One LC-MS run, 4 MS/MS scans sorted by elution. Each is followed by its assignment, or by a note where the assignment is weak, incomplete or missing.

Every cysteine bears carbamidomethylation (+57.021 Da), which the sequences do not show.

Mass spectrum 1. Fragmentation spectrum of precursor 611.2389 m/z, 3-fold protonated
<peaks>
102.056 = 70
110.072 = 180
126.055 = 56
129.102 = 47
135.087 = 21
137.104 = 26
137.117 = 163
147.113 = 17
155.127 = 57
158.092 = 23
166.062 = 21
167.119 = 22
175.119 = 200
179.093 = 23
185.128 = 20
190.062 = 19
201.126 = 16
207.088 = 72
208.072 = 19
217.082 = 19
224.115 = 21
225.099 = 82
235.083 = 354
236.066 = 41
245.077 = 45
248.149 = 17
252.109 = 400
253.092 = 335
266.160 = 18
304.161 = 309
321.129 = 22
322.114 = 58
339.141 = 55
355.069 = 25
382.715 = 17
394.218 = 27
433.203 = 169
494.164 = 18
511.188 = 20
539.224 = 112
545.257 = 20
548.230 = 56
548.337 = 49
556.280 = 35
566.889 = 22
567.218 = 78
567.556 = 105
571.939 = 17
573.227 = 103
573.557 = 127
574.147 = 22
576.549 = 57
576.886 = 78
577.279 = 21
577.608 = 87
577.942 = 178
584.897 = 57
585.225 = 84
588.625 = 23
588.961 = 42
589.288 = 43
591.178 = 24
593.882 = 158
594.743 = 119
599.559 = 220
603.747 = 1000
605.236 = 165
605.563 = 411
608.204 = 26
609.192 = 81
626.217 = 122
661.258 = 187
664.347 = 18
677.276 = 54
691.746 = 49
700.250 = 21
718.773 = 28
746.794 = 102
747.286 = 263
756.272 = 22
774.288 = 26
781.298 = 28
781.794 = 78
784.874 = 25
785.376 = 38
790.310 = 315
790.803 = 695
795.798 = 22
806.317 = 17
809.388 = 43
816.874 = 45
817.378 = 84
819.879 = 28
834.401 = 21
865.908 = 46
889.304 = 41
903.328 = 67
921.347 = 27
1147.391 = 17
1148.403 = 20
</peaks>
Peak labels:
  175.12 y_1 +R
  304.16 y_2 +E
  433.20 y_3 +E
  548.23 y_4 +D
  677.28 y_5 +E
  806.32 y_6 +E
  921.35 y_7 +D
  539.22 y_8(2+) +R
  603.75 y_9(2+) +E
  661.26 y_10(2+) +D
  718.77 y_11(2+) +N[Deamidated]
  747.29 y_12(2+) +G
  790.80 y_13(2+) +S
  252.11 b_2 +NH
  339.14 b_3 +S
  511.19 b_5 +GN[Deamidated]
  626.22 b_6 +D
  700.25 b_12(2+)
  158.09 y_1-NH3
  903.33 y_7-H2O
  594.74 y_9-H2O(2+)
  781.79 y_13-H2O(2+)
  235.08 b_2-NH3
  321.13 b_3-H2O
  322.11 b_3-NH3
  494.16 b_5-NH3
  608.20 b_6-H2O
  609.19 b_6-NH3
  224.12 a_2
  605.24 p-H2O(3+)
  605.56 p-NH3(3+)
  207.09 internal-HS-H2O
  217.08 internal-DE-CO
  225.10 internal-HS
  245.08 internal-DE
  102.06 Imm-E
  110.07 Imm-H
Candidates: {"NHSGN[Deamidated]DERDEEDEER": "99%"}

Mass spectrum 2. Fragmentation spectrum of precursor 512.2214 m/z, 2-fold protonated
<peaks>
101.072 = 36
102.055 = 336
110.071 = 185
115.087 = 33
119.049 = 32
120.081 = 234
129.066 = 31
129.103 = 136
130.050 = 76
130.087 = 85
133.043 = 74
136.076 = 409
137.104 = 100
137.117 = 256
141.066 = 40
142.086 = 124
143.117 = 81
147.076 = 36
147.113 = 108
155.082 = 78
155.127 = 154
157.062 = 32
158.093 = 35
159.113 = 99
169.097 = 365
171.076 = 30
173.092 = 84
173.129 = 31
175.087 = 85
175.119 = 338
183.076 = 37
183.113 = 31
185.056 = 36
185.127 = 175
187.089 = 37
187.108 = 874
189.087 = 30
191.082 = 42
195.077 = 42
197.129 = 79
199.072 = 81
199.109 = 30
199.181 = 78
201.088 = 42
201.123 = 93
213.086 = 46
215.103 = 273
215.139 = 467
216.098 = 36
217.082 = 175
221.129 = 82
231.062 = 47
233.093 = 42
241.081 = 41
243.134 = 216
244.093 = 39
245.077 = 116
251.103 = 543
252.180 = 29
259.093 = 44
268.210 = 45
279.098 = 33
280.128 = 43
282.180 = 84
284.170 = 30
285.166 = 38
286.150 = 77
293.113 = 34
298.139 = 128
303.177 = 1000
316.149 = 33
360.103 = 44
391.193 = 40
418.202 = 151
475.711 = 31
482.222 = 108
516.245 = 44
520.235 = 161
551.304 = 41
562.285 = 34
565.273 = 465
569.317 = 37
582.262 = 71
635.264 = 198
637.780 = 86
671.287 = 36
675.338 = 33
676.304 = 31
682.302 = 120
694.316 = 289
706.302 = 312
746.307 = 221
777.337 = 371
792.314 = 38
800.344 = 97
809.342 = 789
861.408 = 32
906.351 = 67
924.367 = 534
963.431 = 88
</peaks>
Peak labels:
  175.12 y_1 +R
  303.18 y_2 +Q
  418.20 y_3 +D
  565.27 y_4 +F
  694.32 y_5 +E
  809.34 y_6 +N[Deamidated]
  924.37 y_7 +D
  215.10 b_2 +VD
  158.09 y_1-NH3
  285.17 y_2-H2O
  286.15 y_2-NH3
  676.30 y_5-H2O
  792.31 y_6-NH3
  906.35 y_7-H2O
  187.11 a_2
  360.10 internal-DN[Deamidated]E
  101.07 Imm-Q
  102.06 Imm-E
  120.08 Imm-F
Candidates: {"VDN[Deamidated]EFDQR": "99%"}

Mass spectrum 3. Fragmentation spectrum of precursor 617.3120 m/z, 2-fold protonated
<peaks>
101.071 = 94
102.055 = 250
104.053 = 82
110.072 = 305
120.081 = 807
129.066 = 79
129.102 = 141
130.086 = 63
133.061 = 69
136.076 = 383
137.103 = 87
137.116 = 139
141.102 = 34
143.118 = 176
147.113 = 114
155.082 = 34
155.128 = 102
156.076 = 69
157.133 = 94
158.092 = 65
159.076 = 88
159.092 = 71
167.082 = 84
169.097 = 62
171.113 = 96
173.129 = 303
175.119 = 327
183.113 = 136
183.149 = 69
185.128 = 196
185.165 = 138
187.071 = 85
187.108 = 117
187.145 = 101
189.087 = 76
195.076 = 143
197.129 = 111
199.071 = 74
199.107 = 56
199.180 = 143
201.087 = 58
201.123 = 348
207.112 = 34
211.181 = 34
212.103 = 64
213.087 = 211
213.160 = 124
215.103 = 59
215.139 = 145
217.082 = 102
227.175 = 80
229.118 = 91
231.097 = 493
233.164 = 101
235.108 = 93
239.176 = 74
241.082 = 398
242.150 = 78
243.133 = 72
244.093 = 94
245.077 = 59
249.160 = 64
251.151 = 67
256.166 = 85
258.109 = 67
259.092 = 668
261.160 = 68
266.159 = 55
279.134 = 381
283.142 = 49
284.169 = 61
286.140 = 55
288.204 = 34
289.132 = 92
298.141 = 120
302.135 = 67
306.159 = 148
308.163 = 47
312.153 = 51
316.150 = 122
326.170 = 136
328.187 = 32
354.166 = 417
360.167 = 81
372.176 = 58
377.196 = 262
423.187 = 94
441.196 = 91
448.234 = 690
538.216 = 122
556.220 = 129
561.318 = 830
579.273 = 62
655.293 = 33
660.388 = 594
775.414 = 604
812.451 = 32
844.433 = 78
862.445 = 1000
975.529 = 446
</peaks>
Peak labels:
  175.12 y_1 +R
  306.16 y_2 +M
  377.20 y_3 +A
  448.23 y_4 +A
  561.32 y_5 +L
  660.39 y_6 +V
  775.41 y_7 +N[Deamidated]
  862.45 y_8 +S
  975.53 y_9 +L
  259.09 b_2 +EE
  372.18 b_3 +L
  158.09 y_1-NH3
  289.13 y_2-NH3
  360.17 y_3-NH3
  844.43 y_8-H2O
  241.08 b_2-H2O
  354.17 b_3-H2O
  441.20 b_4-H2O
  556.22 b_5-H2O
  655.29 b_6-H2O
  102.06 a_1
  231.10 a_2
  157.13 internal-LA-CO
  173.13 internal-LS-CO
  183.11 internal-LS-H2O
  185.13 internal-LA
  185.17 internal-VL-CO
  187.11 internal-N[Deamidated]V-CO
  201.12 internal-LS
  213.16 internal-VL
  215.10 internal-N[Deamidated]V
  215.14 internal-EL-CO
  243.13 internal-EL
  256.17 internal-LAA
  298.14 internal-LSN[Deamidated]-H2O
  302.14 internal-SN[Deamidated]V
  316.15 internal-LSN[Deamidated]
  328.19 internal-N[Deamidated]VL
  104.05 Imm-M
Candidates: {"EELSN[Deamidated]VLAAMR": "99%"}

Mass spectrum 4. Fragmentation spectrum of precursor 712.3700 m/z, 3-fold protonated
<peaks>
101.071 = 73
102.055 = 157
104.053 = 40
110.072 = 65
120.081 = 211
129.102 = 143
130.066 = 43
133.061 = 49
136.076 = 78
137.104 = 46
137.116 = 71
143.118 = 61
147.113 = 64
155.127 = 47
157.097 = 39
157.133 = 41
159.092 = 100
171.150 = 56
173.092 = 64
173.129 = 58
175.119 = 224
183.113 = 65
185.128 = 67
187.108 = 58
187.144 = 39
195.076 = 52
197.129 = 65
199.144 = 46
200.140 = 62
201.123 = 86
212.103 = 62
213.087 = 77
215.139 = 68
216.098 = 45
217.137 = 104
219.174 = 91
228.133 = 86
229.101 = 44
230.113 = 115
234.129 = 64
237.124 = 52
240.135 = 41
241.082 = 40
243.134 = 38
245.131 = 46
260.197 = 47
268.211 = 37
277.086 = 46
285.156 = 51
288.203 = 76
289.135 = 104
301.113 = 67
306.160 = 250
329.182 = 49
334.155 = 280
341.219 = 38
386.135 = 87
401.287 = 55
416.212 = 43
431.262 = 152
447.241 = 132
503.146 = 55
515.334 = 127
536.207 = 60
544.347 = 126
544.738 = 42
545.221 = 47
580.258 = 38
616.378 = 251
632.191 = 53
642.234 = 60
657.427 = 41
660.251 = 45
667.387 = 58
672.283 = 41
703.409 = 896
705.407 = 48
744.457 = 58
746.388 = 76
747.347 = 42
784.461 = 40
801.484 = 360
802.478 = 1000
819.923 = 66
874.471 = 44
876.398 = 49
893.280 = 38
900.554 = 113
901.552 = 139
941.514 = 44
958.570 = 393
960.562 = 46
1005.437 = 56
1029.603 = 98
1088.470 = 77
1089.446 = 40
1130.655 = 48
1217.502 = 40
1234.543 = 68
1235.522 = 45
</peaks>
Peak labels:
  175.12 y_1 +R
  288.20 y_2 +I
  401.29 y_3 +L
  515.33 y_4 +N
  616.38 y_5 +T
  703.41 y_6 +S
  802.48 y_7 +V
  901.55 y_8 +V
  958.57 y_9 +G
  1029.60 y_10 +A
  1130.66 y_11 +T
  334.16 b_2 +WF
  447.24 b_3 +L
  747.35 b_6 +N[Deamidated]GQ
  876.40 b_7 +E
  1005.44 b_8 +E
  1234.54 b_11 +TAG
  784.46 y_7-H2O
  1088.47 b_9-H2O
  1089.45 b_9-NH3
  1217.50 b_11-NH3
  306.16 a_2
  129.10 internal-GV-CO
  157.10 internal-GV
  171.15 internal-VV-CO
  173.09 internal-TA
  187.11 internal-VS
  199.14 internal-VV
  200.14 internal-NL-CO
  212.10 internal-TAG-H2O
  216.10 internal-TN
  228.13 internal-NL
  230.11 internal-TAG
  301.11 internal-N[Deamidated]GQ
  329.18 internal-TNL
  341.22 internal-NLI
  416.21 internal-STNL
  101.07 Imm-Q
  102.06 Imm-E
  120.08 Imm-F
  159.09 Imm-W
Candidates: {"WFLN[Deamidated]GQEETAGVVSTNLIR": "80%", "WFLNGQ[Deamidated]EETAGVVSTNLIR": "10%"}

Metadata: The sample is from Homo sapiens. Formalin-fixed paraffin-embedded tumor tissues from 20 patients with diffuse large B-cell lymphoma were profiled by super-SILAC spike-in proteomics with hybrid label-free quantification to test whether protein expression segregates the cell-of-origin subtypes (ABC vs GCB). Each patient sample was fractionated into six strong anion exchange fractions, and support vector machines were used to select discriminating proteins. Conditions of this sample: material: formalin-fixed paraffin-embedded tumor tissue; clinical group: diffuse large B-cell lymphoma; mixed: patient tumor and super-SILAC cell line standard; extract: tryptic peptides, strong anion exchange fractionation. Protease: trypsin. The spectra were recorded with HCD fragmentation.